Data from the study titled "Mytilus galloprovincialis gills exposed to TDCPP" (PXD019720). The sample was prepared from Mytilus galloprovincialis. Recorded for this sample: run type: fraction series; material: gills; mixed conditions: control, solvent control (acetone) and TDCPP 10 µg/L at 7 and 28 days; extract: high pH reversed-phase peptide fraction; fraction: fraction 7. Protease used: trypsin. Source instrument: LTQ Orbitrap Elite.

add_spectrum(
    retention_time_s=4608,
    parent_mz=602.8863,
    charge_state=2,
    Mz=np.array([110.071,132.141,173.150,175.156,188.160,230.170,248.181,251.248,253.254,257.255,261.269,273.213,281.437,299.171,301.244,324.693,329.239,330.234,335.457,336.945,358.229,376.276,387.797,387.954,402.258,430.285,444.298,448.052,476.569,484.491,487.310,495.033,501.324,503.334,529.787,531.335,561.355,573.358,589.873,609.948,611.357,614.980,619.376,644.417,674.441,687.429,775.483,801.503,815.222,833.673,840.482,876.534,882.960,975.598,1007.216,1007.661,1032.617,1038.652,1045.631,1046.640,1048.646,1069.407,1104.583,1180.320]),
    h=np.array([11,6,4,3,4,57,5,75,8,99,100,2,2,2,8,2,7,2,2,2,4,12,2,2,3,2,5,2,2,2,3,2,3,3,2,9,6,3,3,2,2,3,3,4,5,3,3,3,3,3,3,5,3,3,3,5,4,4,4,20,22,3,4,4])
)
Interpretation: (tmt)-VTTIGQK(tmt), 90%
Chemical formula: C48[13C]8H99N11[15N]2O15 | Calculated monoisotopic mass: 1203.7593 Da | Matched intensity: 21% | Cleavages seen: 5 of 6 | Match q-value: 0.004 | From protein: Glutamate-rich WD repeat-containing protein 1 (MGAL_10B073343, A0A8B6CQM5) | Position in protein: 171-177 | Protein's organism: Mytilus galloprovincialis | Order taken from the database: G5-Q6
Assignments:
230.170  tag ion
376.276  y1
531.335  b3
301.244  a1
329.239  b1
561.355  y3
876.534  y6
674.441  y4
644.417  b4
487.310  y2-NH3
775.483  y5
503.334  a3
430.285  b2